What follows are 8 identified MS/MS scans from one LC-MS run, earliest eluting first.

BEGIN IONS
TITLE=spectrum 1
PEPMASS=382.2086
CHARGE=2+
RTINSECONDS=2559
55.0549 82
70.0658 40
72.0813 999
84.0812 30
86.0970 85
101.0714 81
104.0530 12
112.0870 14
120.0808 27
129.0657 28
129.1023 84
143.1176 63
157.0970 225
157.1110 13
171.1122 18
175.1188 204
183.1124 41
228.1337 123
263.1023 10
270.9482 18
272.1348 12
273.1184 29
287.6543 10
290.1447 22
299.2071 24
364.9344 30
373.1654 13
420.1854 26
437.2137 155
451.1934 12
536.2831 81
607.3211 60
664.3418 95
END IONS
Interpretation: VGAVFDR [firm]
Modifications: none
Share of listed intensity explained: 85%
Residues whose order the peaks leave open: none
Fragment ions:
72.08: V immonium
101.07: GA-28 internal
112.09: R-17 immonium
120.08: F immonium
129.07: GA internal
129.10: a2
143.12: AV-28 internal
157.10: b2
171.11: AV internal
175.12: y1
228.13: b3
263.10: FD internal
272.13: y2-18
273.12: y2-17
290.14: y2
420.19: y3-17
437.21: y3
536.28: y4
607.32: y5
664.34: y6

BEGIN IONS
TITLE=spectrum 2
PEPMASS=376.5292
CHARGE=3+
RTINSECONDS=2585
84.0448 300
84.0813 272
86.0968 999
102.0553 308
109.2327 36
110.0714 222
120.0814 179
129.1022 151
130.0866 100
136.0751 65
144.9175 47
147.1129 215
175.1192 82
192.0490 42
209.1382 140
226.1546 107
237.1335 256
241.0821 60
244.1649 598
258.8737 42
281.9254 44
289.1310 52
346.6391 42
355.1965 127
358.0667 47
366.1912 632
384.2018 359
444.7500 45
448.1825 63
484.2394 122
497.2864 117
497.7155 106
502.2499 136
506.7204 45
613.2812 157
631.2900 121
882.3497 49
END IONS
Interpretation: HVFLEEEPK [firm]
Modifications: none
Share of listed intensity explained: 87%
Residues whose order the peaks leave open: H1-V2
Fragment ions:
84.04: E-18 immonium
84.08: K-17 immonium
86.10: L/I immonium
102.06: E immonium
110.07: H immonium
120.08: F immonium
129.10: y1-18
130.09: y1-17
147.11: y1
209.14: a2
226.15: y2-18
237.13: b2
244.16: y2
355.20: y3-18
366.19: b3-18
384.20: b3
484.24: y4-18
497.29: b4
502.25: y4
613.28: y5-18
631.29: y5

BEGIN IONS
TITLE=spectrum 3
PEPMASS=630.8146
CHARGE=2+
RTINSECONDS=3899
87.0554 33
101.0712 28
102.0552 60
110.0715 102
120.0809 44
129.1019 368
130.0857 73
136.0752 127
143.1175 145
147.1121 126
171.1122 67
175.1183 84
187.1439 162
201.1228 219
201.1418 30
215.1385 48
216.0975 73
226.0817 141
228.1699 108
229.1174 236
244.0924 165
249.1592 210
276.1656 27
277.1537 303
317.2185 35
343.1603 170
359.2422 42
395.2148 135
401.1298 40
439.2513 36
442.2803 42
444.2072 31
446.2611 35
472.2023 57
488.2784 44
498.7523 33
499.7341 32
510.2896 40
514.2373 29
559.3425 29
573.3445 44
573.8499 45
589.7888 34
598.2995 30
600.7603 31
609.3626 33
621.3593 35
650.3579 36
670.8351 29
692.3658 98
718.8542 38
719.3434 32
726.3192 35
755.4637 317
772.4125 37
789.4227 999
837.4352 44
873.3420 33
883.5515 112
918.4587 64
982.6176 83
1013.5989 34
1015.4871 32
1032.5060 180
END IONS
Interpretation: VENEPGFEAIR [firm]
Modifications: none
Share of listed intensity explained: 40%
Residues whose order the peaks leave open: V1-E2, G6-F7, A9-I10
Fragment ions:
87.06: N immonium
102.06: E immonium
120.08: F immonium
175.12: y1
201.12: a2
229.12: b2
343.16: b3
359.24: y3
395.21: y7^2
444.21: a4
472.20: b4
488.28: y4
692.37: y6
789.42: y7
918.46: y8
1015.49: y9-17
1032.51: y9

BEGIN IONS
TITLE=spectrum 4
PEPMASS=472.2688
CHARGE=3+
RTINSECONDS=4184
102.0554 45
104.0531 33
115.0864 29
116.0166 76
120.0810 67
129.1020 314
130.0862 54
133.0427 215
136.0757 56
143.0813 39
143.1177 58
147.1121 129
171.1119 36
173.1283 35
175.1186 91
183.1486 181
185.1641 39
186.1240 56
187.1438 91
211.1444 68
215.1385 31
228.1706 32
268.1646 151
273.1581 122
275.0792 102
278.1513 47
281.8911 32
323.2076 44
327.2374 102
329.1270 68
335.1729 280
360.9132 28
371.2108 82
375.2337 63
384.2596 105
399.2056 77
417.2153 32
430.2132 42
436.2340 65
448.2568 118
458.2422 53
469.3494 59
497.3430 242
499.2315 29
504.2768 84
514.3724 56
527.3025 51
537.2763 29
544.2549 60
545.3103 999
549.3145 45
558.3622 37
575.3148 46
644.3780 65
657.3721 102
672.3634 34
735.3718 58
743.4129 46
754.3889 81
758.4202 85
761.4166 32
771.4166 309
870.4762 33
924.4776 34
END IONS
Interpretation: KVVGLC(+57.02)NVPIGMK [firm]
Modifications: carbamidomethylation on C6
Share of listed intensity explained: 68%
Residues whose order the peaks leave open: K1-V2
Fragment ions:
104.05: M immonium
129.10: y1-18
130.09: y1-17
133.04: C(cam) immonium
143.12: GL-28 internal
147.11: y1
171.11: GL internal
211.14: b2-17
228.17: b2
268.16: PIG internal
273.16: y5^2
275.08: C(+57.02)N internal
278.15: y2
327.24: b3
335.17: y3
384.26: b4
399.21: PIGM internal
430.21: VGLC(+57.02) internal
448.26: y4
469.35: a5
497.34: b5
545.31: y5
644.38: y6
657.37: b6
754.39: b7-17
758.42: y7
771.42: b7
870.48: b8

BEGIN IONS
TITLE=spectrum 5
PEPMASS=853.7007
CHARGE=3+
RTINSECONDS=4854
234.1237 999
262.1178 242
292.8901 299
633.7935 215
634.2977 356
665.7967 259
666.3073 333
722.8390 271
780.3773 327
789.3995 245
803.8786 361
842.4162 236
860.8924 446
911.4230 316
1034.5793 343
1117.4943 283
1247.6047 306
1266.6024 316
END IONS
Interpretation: NFSDNC(+57.02)TNYISQC(+57.02)LHAGSAPM(+15.99)R [good]
Modifications: carbamidomethylation on C6, carbamidomethylation on C13 and oxidation on M21
Share of listed intensity explained: 54%
Residues whose order the peaks leave open: N1-F2, S3-C6, Y9-I10, S11-A16, G17-R22
Fragment ions:
234.12: a2
262.12: b2
634.30: y6
665.80: y12^2
803.88: y14^2
860.89: y15^2
911.42: y16^2
1266.60: y12-64

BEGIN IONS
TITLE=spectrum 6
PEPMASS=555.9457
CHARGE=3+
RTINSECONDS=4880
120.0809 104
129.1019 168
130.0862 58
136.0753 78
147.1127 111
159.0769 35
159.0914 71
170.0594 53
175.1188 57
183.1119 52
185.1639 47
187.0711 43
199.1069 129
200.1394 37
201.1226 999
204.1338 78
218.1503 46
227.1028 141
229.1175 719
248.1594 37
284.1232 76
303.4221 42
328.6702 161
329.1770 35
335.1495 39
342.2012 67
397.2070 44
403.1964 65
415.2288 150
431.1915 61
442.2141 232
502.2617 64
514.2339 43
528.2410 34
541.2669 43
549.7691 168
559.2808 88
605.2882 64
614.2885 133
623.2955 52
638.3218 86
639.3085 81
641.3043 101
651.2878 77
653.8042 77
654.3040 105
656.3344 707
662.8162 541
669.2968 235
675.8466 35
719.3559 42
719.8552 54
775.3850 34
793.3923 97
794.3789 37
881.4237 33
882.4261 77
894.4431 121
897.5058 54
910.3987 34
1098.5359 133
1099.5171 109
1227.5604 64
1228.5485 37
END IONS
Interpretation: DLLPEGFTHPGSPNGK [firm]
Modifications: none
Share of listed intensity explained: 82%
Residues whose order the peaks leave open: D1-L2, G6-F7, P13-N14
Fragment ions:
120.08: F immonium
129.10: y1-18
130.09: y1-17
147.11: y1
159.08: EG-28 internal
187.07: EG internal
199.11: PE-28 internal
201.12: a2
204.13: y2
227.10: PE internal
229.12: b2
284.12: PEG internal
328.67: y7^2
342.20: b3
397.21: LPEG internal
415.23: y4
431.19: PEGF internal
442.21: y13^3
502.26: y5
541.27: y6-18
549.77: y11^2
559.28: y6
605.29: y12-18^2
614.29: y12^2
638.32: y7-18
639.31: y7-17
653.80: y13-18^2
654.30: y13-17^2
656.33: y7
662.82: y13^2
669.30: PEGFTH internal
719.36: y14^2
719.86: y14^2 iso1
775.39: y8-18
793.39: y8
894.44: y9
1098.54: y11
1227.56: y12

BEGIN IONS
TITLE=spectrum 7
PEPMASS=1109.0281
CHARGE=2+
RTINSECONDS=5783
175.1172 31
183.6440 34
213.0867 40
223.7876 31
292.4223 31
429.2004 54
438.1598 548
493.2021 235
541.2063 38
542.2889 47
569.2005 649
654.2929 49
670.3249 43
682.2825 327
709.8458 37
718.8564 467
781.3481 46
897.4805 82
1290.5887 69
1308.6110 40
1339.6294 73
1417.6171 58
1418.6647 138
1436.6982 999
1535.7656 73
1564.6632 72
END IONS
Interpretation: (-17.03)-QNPDMLVPPETDHGTVENLK [good]
Modifications: cyclisation to pyroglutamate on the N-terminus
Share of listed intensity explained: 81%
Residues whose order the peaks leave open: Q1-D4, P9-D12, H13-K20
Fragment ions:
213.09: PD internal
438.16: b4
541.21: a5
569.20: b5
654.29: a6
670.32: y12^2
682.28: b6
709.85: y13-18^2
718.86: y13^2
781.35: b7
897.48: y8
1339.63: y12
1436.70: y13
1535.77: y14

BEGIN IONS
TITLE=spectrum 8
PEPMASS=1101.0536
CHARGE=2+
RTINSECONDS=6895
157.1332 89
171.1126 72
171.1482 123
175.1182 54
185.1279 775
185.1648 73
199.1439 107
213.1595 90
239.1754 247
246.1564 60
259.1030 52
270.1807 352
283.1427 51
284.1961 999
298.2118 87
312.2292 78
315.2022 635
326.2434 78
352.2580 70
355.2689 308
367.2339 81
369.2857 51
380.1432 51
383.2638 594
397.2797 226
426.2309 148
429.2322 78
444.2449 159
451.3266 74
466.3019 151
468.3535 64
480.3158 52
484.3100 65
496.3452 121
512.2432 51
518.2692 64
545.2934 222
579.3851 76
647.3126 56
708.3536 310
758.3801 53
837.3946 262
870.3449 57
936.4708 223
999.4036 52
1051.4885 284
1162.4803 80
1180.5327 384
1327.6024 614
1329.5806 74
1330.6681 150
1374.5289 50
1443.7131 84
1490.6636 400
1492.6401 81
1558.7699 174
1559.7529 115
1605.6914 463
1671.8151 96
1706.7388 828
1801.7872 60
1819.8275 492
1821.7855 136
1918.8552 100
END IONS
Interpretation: NSGASLIDIGDDVALLEFHSK [good]
Modifications: none
Share of listed intensity explained: 4%
Residues whose order the peaks leave open: N1-G3, A4-I7, D8-I9, G10-L16, F18-K21
Fragment ions:
259.10: b3
512.24: b6-18
518.27: y4
647.31: y5
1330.67: y12
1558.77: y14
Looks chimeric with: IAVVLTDYFEDVEYTEPAK/2 at m/z 1101.55, with b2 185.13, b3 284.20, y3 315.20, b4 383.26, y4 444.24, b5 496.35, y5 545.29, y6 708.35, y7 837.39, y8 936.47, y9 1051.49, y10 1180.53, y11 1327.60, y12 1490.66, y13 1605.69, y14 1706.74, y15 1819.83

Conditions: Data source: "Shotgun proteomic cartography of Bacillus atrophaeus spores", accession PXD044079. The analysed material came from Bacillus atrophaeus ATCC 9372. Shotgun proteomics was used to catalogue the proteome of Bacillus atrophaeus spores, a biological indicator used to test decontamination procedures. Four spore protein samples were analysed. The sample: strain: ATCC 9372; material: spores; extract: SDS-PAGE single band, trypsin digest. Protein digestion was performed with trypsin. These spectra were measured on Q Exactive HF.